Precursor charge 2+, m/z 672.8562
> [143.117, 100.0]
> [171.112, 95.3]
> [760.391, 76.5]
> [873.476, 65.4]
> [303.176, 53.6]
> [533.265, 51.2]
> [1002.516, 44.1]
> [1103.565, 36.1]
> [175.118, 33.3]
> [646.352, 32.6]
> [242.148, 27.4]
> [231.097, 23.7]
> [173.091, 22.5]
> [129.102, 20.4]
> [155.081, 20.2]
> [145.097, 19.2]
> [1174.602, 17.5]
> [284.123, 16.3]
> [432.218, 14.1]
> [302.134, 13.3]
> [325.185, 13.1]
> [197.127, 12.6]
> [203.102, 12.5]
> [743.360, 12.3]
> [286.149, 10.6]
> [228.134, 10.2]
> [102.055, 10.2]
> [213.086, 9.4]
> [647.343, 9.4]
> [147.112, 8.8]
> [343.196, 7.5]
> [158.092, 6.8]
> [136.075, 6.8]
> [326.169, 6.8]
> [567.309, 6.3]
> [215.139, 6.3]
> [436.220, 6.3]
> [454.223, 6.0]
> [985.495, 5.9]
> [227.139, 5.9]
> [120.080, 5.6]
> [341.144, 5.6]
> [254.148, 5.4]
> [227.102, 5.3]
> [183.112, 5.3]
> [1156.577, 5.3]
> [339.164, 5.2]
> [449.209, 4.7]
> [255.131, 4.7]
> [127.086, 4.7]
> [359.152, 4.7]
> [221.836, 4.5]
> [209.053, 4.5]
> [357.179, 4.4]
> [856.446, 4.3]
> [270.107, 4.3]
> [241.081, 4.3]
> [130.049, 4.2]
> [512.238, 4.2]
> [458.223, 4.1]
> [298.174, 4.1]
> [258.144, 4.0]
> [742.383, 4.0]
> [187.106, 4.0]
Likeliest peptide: GLATELNLTEQR [firm, 99%]
Chemical formula: C56H97N17O21 | Calculated mass: 1343.7045 Da | Intensity explained: 86% | Backbone bonds with an ion: 10 of 11 | From protein: Putative Histidine kinase family (NITMOv2_2701, A0A0K2GER9) | Species: Nitrospira moscoviensis | Order not fixed by the main ion series: G1-L2
Annotated peaks: 175.118 = y1, 303.176 = y2, 432.218 = y3, 533.265 = y4, 646.352 = y5, 760.391 = y6, 873.476 = y7, 1002.516 = y8, 1103.565 = y9, 1174.602 = y10, 171.112 = b2, 242.148 = b3, 343.196 = b4, 158.092 = y1-NH3, 286.149 = y2-NH3, 742.383 = y6-H2O, 743.360 = y6-NH3, 856.446 = y7-NH3, 985.495 = y8-NH3, 325.185 = b4-H2O, 454.223 = b5-H2O, 567.309 = b6-H2O, 143.117 = a2, 145.097 = int(AT-CO), 155.081 = int(AT-H2O), 173.091 = int(AT), 197.127 = int(LT-H2O), 203.102 = int(TE-CO), 213.086 = int(TE-H2O), 215.139 = int(LT), 228.134 = int(LN), 231.097 = int(TE), 284.123 = int(ATE-H2O), 302.134 = int(ATE), 341.144 = int(TEQ-H2O), 359.152 = int(TEQ), 458.223 = int(TELN), 102.055 = immonium E

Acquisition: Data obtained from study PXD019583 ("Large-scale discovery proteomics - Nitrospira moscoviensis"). This sample is of Nitrospira moscoviensis origin. Conditions of this sample: run type: fraction series; strain: M-1; genome: NZ_CP011801.1; material: cells; medium: NOB mineral salts medium with nitrite; setting: membrane bioreactor, steady state; extract: soluble protein fraction, high pH reversed-phase fractionated; fraction: high pH fraction 3. Digestion was done with trypsin. Run on Q Exactive.